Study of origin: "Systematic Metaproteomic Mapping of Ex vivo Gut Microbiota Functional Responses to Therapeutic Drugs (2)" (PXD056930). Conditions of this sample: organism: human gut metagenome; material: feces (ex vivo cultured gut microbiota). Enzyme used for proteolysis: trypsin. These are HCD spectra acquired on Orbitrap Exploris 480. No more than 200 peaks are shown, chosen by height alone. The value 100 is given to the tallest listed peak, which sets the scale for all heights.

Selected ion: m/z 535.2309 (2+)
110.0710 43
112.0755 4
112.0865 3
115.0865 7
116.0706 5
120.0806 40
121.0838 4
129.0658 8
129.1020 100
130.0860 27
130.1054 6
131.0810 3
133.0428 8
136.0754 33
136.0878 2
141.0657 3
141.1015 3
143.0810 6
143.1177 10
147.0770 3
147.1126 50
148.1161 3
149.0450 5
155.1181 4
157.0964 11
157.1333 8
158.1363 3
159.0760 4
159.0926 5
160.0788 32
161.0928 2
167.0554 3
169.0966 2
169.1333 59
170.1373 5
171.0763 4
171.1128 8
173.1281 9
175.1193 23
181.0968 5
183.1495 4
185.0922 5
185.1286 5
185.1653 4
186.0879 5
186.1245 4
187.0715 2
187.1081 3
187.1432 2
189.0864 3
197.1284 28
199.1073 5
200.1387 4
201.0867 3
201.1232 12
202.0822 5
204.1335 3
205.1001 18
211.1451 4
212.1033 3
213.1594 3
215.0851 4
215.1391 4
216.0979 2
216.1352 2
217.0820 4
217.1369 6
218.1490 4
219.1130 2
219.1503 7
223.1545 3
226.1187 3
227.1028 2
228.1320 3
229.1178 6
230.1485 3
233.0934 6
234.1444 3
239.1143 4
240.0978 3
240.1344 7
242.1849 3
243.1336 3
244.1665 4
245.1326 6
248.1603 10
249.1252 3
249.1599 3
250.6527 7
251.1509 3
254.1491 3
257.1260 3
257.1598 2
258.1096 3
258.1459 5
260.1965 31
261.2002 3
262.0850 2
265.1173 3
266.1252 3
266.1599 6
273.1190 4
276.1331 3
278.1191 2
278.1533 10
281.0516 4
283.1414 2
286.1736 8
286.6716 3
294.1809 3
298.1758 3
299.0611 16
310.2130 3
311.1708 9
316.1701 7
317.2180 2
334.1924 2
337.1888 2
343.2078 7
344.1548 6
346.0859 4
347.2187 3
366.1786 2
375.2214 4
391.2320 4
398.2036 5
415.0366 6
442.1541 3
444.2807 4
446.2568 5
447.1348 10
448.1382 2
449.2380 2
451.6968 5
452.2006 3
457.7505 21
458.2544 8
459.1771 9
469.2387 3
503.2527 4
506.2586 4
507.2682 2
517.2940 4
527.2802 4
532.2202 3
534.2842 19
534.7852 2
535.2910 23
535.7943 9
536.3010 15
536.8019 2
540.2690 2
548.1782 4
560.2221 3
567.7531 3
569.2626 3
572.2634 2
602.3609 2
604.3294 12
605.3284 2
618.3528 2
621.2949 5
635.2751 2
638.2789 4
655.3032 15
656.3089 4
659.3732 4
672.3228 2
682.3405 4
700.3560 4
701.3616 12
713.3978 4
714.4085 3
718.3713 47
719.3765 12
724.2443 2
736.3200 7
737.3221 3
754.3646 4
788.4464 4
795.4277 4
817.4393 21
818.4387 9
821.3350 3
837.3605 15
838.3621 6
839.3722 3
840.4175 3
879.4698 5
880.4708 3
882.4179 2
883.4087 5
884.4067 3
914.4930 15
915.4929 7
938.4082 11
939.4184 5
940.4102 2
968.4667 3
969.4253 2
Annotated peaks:
129.1020 → y_1-H2O
147.1126 → y_1
130.0860 → y_1-NH3
205.1001 → a_2
837.3605 → y_7
938.4082 → y_8
278.1533 → y_2
736.3200 → y_6
233.0934 → b_2
838.3621 → y_7 iso1
130.1054 → y_1-H2O iso1
621.2949 → y_5
939.4184 → y_8 iso1
391.2320 → y_3
506.2586 → y_4
215.0851 → b_2-H2O
839.3722 → y_7 iso2
737.3221 → y_6 iso1
148.1161 → y_1 iso1
Match: MTTDDDIMK, 90%
Elemental formula: C42H72N10O18S2; Calculated monoisotopic mass: 1068.4467 Da; Backbone bonds with an ion: 8 of 8; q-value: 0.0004; Neutral mass: 1068.447 Da; Residues the ladder does not order: none
Probably co-isolated: GVPVNSAADLK, charge 2, m/z 535.80; its peaks: b_2 157.0964, b_3 254.1491, y_2 260.1965, y_3 375.2214, y_4 446.2568, y_5 517.2940, y_6 604.3294, y_7 718.3713, y_8 817.4393, y_9 914.4930